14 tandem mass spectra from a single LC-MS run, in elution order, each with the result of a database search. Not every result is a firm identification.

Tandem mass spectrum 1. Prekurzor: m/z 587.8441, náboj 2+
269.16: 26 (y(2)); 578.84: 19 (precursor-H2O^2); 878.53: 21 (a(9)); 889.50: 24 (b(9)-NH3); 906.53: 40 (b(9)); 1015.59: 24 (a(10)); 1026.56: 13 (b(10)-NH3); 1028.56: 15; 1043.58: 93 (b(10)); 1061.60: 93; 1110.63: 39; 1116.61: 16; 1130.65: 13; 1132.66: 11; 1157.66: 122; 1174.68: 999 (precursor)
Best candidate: RPRTAGPAVHL
Assignment confidence: about even, 60%

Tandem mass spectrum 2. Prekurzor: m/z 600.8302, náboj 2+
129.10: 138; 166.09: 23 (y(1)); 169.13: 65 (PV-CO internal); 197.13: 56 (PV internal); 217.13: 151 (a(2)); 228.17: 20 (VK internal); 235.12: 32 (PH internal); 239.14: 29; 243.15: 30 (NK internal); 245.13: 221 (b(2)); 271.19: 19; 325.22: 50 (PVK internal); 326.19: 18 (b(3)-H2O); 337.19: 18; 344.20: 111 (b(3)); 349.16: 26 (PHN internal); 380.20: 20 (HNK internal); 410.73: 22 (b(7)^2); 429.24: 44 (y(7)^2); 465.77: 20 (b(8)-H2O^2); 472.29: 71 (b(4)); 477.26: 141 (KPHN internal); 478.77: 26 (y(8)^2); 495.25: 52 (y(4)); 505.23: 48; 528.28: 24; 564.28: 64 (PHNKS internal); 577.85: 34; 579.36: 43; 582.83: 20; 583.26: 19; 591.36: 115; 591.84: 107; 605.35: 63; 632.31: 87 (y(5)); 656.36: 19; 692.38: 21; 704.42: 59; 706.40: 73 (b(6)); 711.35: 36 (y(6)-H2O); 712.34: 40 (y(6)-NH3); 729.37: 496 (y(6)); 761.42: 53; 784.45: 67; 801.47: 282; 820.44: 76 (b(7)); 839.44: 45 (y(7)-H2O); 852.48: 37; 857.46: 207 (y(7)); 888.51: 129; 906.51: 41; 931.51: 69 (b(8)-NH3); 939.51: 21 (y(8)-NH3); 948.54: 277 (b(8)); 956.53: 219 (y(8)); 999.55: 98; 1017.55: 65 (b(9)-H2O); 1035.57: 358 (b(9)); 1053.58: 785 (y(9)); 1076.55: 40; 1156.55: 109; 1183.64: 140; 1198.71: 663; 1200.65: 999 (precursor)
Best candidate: FPVKPHNKSF
Assignment confidence: almost certain, 99%
Precursor error: +0.6 ppm
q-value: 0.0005
Residues whose order the peaks leave open: none

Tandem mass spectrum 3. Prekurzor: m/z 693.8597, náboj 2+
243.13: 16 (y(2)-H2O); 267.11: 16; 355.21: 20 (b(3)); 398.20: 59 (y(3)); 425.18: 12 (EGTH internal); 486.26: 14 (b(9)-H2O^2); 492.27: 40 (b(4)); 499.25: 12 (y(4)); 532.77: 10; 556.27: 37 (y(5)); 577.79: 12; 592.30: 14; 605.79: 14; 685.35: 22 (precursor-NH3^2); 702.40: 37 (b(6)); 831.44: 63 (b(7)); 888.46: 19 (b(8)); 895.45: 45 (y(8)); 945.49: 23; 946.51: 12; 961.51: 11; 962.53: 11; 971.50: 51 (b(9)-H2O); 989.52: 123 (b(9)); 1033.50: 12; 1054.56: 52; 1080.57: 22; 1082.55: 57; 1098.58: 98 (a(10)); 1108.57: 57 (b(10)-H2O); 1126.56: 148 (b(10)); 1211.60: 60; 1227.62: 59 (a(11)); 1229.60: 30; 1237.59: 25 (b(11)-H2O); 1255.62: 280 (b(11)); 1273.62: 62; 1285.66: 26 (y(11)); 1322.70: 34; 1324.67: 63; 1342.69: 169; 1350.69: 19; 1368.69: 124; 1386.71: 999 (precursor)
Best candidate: TPRHPLEGTHEL
Assignment confidence: almost certain, 99%
Precursor error: -0.2 ppm
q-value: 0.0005
Residues whose order the peaks leave open: P2-R3, P5-L6

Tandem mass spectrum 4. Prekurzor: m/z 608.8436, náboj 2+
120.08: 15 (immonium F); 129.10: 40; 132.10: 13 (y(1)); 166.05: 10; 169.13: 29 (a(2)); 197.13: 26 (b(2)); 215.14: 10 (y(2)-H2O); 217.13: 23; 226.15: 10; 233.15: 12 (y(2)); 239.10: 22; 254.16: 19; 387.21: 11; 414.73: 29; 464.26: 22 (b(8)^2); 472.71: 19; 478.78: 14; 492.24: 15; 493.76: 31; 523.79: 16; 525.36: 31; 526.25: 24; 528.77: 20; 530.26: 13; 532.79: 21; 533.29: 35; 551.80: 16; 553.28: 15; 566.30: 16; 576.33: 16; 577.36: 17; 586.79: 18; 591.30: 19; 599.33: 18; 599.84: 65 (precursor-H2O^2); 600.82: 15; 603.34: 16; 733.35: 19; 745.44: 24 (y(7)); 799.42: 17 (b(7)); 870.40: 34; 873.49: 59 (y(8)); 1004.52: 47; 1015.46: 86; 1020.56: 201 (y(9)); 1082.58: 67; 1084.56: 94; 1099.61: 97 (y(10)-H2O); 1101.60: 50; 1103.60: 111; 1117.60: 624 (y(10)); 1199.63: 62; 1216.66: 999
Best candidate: VPFQNRGKGTL
Assignment confidence: almost certain, 99%
Precursor error: +0.2 ppm
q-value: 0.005
Residues whose order the peaks leave open: N5-G7

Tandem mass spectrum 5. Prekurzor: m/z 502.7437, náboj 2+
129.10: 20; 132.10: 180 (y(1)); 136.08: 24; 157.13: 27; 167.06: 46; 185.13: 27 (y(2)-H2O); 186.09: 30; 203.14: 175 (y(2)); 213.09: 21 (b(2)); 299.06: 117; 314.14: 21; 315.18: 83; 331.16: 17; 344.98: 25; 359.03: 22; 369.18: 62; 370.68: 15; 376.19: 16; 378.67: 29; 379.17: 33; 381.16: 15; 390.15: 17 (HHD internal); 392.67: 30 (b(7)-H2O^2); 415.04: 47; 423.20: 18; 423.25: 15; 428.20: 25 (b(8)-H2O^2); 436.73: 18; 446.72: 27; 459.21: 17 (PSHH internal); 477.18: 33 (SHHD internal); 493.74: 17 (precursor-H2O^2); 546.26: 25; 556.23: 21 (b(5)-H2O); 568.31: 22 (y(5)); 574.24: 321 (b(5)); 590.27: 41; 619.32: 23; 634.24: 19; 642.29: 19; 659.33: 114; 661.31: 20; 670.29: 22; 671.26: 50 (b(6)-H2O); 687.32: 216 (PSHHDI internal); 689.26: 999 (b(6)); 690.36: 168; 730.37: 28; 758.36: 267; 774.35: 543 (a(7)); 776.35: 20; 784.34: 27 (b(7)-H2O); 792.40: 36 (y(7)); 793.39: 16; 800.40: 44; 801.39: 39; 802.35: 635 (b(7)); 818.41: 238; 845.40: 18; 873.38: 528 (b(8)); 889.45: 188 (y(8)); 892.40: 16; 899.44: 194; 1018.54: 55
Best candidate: DPSHHDIAL
Assignment confidence: almost certain, 99%
Precursor error: +0.5 ppm
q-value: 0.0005
Residues whose order the peaks leave open: S3-H4

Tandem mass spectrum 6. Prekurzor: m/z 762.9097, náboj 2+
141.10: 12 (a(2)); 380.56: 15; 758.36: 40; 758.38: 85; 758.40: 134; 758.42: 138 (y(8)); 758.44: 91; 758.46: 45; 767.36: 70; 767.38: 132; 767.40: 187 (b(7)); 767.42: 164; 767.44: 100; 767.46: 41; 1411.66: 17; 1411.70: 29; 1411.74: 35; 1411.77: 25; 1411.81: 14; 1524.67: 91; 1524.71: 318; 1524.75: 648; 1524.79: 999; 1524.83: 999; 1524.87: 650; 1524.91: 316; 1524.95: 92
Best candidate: APREVVDPSGGRATL
Assignment confidence: about even, 60%

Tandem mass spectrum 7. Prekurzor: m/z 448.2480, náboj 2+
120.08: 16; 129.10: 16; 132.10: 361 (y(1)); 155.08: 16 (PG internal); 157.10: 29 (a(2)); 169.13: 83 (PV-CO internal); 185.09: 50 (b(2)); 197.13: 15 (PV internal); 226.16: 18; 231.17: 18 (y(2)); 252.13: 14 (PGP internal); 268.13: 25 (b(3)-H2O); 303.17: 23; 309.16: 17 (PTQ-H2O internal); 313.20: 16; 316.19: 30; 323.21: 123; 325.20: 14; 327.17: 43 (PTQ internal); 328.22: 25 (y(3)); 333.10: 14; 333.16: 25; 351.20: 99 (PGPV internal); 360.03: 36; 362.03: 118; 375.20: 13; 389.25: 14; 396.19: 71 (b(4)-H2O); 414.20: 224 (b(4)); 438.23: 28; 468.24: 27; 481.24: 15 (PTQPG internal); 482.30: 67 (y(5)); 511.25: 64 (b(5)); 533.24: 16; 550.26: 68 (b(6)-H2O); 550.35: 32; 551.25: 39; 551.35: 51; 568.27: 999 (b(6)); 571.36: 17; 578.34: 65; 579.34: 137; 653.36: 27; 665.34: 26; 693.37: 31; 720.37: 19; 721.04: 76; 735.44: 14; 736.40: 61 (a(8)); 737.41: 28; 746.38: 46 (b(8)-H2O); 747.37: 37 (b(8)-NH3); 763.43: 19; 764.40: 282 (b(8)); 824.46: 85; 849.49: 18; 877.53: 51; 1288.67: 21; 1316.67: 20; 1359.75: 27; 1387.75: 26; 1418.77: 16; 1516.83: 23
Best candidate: SPTQPGPVL
Assignment confidence: almost certain, 98%
Precursor error: +0.4 ppm
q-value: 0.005
Residues whose order the peaks leave open: S1-P2, T3-Q4

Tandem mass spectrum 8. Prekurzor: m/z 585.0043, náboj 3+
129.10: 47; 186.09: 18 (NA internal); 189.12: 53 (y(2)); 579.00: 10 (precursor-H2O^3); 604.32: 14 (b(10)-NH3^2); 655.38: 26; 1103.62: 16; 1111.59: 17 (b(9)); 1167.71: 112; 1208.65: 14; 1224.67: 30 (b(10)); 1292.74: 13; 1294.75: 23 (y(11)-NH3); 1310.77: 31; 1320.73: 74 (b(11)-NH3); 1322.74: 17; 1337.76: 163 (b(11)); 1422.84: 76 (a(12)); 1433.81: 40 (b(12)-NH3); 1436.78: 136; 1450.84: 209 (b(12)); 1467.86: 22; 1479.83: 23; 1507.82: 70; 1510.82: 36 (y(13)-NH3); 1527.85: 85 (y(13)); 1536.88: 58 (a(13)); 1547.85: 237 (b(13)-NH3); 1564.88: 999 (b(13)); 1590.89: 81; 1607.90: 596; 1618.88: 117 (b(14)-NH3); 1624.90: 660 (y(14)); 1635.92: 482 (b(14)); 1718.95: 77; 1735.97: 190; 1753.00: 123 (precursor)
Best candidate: KPSEERVREIIINAV
Assignment confidence: almost certain, 99%
Precursor error: +1.0 ppm
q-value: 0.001
Residues whose order the peaks leave open: S3-E9

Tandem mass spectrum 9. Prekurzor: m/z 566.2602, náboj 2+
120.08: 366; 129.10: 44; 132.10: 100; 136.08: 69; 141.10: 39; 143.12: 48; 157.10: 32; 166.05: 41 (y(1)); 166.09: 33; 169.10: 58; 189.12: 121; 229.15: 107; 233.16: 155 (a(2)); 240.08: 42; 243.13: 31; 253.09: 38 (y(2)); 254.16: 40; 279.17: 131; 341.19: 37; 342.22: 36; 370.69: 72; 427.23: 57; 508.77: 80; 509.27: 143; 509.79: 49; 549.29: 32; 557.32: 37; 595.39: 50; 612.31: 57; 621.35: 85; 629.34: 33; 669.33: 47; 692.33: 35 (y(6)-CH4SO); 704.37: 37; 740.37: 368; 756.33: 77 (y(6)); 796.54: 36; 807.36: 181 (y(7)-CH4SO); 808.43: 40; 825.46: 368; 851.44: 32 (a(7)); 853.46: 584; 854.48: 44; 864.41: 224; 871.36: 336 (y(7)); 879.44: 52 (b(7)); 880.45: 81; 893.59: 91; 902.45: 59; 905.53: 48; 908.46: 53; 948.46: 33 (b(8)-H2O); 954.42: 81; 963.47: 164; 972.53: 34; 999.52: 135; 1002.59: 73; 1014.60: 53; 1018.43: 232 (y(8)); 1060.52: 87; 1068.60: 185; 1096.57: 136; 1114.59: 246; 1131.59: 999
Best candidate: IFDERAFSM(+15.99)
Assignment confidence: highly likely, 90%
Precursor error: -0.7 ppm
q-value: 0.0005
Residues whose order the peaks leave open: E4-F7

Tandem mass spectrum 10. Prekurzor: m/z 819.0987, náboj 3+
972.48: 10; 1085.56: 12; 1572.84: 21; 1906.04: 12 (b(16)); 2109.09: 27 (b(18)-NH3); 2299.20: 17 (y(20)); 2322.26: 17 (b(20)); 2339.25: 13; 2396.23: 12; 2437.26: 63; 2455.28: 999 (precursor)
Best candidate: RPGEPQQLQVRFLRAEGYPVD
Assignment confidence: about even, 60%

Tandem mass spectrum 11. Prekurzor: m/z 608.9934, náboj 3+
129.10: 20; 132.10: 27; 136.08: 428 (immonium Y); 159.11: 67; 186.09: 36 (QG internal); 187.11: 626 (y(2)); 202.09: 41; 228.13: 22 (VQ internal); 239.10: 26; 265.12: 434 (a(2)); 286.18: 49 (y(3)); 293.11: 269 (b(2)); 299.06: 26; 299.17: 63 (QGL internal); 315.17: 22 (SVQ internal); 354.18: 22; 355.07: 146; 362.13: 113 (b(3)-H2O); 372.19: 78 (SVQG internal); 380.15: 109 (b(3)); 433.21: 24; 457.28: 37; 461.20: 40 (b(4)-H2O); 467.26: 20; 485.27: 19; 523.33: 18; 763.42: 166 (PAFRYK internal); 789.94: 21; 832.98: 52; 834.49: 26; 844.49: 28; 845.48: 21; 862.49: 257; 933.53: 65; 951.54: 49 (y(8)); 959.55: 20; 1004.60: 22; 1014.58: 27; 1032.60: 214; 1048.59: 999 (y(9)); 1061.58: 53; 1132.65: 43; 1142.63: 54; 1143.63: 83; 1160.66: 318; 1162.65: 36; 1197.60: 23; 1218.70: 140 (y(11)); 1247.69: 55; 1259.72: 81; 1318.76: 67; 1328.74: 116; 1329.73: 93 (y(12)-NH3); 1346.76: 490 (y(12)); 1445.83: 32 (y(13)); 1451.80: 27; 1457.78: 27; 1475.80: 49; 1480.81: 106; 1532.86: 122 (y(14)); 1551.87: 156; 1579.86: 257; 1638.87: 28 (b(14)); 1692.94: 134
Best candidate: YESVQGLPAFRYKVPA
Assignment confidence: almost certain, 99%
Precursor error: +0.7 ppm
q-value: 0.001
Residues whose order the peaks leave open: Y1-E2, G6-L7, A9-K13, P15-A16

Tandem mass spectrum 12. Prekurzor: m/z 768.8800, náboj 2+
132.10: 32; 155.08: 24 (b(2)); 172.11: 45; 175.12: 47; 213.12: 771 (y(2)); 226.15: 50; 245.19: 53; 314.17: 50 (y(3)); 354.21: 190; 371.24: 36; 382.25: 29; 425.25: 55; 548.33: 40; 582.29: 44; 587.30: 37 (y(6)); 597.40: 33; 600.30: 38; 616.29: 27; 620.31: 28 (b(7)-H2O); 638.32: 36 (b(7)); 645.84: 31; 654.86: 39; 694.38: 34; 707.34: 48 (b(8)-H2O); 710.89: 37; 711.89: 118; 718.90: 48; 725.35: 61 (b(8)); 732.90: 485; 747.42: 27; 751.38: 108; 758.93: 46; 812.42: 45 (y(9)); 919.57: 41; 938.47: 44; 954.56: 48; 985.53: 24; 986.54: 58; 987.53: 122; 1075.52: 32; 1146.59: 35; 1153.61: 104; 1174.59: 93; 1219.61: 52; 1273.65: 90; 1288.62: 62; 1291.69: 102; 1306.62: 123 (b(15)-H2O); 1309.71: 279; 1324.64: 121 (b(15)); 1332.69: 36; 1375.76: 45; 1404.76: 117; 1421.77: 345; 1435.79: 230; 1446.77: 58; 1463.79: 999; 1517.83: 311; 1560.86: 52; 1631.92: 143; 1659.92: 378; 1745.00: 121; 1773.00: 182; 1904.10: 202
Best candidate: GPSPADLSPGASSVTPP
Assignment confidence: highly likely, 90%
Precursor error: -0.8 ppm
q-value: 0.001
Residues whose order the peaks leave open: G1-P2, S3-L7, P9-A11, S12-V14

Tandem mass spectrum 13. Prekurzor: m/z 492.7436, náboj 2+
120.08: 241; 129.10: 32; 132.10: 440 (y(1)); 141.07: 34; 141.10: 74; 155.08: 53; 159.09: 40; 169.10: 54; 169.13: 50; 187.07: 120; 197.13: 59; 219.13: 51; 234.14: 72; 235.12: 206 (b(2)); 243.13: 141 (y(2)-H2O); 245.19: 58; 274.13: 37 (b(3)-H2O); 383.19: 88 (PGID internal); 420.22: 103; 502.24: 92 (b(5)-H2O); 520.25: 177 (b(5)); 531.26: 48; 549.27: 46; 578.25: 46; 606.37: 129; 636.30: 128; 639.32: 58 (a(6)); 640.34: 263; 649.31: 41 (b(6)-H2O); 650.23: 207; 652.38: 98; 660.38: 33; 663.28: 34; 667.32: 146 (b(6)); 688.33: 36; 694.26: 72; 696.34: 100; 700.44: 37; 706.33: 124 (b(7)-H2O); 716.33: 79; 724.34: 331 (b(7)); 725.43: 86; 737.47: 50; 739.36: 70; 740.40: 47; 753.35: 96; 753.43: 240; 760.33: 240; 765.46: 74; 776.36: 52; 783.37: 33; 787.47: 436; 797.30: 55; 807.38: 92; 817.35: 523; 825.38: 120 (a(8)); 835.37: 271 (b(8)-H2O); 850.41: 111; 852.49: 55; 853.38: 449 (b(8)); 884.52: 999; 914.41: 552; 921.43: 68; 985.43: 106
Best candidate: HPGIDFGEL
Assignment confidence: almost certain, 99%
Precursor error: +1.4 ppm
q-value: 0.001
Residues whose order the peaks leave open: H1-P2, G3-D5

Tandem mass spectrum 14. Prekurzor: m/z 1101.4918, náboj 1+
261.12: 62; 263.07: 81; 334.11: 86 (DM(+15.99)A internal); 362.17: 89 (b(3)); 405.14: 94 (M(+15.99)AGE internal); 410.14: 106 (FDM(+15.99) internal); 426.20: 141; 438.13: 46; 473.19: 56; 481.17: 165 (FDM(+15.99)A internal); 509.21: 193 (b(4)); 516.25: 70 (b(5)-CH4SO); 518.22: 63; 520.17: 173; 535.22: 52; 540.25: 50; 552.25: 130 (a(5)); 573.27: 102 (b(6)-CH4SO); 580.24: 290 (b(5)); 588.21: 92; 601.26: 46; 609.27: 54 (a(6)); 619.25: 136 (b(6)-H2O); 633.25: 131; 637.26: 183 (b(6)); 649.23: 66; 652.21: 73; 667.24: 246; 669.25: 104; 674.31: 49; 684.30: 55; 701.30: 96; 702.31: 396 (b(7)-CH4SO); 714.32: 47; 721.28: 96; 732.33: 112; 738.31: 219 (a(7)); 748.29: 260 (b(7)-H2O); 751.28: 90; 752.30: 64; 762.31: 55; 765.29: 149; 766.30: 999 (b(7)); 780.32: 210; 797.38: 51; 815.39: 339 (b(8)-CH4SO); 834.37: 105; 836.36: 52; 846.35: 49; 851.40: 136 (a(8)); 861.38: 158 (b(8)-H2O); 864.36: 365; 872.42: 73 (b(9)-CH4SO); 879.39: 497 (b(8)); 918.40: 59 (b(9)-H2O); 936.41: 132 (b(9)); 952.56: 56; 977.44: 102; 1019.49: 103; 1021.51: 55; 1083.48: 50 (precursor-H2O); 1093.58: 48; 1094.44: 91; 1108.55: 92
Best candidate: VFDM(+15.99)AGEIGF
Assignment confidence: almost certain, 99%
Precursor error: -0.3 ppm
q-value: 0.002
Residues whose order the peaks leave open: V1-D3

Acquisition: This sample is of Homo sapiens origin. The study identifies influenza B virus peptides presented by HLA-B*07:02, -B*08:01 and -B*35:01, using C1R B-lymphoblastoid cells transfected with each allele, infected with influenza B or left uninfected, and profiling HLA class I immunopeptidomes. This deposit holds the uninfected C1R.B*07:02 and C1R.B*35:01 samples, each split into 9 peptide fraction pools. The sample: strain: C1R.B*07:02; material: B-lymphoblastoid cells; genotype: transfected with HLA-B*07:02; treatment: uninfected; extract: HLA class I peptides immunopurified with W6/32 antibody; fraction: pool 3. There was no protease digestion in this experiment. Mass spectrometer used: Q Exactive.